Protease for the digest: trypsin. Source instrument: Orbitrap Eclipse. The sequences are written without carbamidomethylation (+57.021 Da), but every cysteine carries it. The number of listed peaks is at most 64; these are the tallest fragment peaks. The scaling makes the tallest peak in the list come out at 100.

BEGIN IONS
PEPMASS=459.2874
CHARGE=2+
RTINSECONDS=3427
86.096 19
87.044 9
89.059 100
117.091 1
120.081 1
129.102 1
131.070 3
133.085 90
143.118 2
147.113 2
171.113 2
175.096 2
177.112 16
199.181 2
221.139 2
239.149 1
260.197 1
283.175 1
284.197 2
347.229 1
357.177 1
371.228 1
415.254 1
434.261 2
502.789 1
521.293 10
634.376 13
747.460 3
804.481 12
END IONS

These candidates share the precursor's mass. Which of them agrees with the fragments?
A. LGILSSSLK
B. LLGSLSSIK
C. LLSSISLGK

The answer is A.

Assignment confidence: near certain
Matched peaks: 147.113 y1 +K; 260.197 y2 +L; 347.229 y3 +S; 434.261 y4 +S; 521.293 y5 +S; 634.376 y6 +L; 747.460 y7 +I; 804.481 y8 +G; 171.113 b2 +LG; 284.197 b3 +I; 129.102 y1-H2O; 143.118 a2; 371.228 internal GILS; 86.096 imm L/I